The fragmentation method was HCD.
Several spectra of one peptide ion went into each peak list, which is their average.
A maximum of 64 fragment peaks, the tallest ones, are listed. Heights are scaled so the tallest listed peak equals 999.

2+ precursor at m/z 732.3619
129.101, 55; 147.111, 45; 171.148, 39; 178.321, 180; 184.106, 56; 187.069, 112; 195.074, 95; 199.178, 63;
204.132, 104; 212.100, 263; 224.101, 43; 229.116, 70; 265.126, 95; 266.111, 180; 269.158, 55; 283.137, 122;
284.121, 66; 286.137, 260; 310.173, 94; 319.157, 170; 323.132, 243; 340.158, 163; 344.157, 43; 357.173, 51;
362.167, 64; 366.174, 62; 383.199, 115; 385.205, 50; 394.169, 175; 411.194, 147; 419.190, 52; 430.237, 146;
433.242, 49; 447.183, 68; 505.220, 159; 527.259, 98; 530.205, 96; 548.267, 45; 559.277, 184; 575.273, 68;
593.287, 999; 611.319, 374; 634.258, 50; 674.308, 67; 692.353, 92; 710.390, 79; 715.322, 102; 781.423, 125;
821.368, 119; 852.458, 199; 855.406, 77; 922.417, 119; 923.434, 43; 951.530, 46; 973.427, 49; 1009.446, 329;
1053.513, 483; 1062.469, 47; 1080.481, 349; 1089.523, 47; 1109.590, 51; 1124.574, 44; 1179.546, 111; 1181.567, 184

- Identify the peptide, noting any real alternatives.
  NPAGAPTYVPGEYK
Assignment confidence: 0.99
Lower-ranked matches: n/a

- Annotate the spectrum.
  593.287: y5 | 1053.513: y9 | 212.100: b2 | 323.132: b4-NH3 | 1181.567: y11 | 266.111: b3-NH3 | 394.169: b5-NH3 | 340.158: b4 | 411.194: b5 | 283.137: b3 | 383.199: a5 | 187.069: int. GE | 527.259: y9++ | 195.074: b2-NH3 | 265.126: b3-H2O | 310.173: y2 | 692.353: y6 | 447.183: int. PGEY | 575.273: y5-H2O | 284.121: int. PGE | 362.167: int. PTY | 184.106: a2 | 129.101: y1-H2O | 147.111: y1 | 344.157: int. PTY-H2O

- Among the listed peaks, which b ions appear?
  b2, b3, b4 and b5.

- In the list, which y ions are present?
  y1, y2, y5, y6, y9 and y11.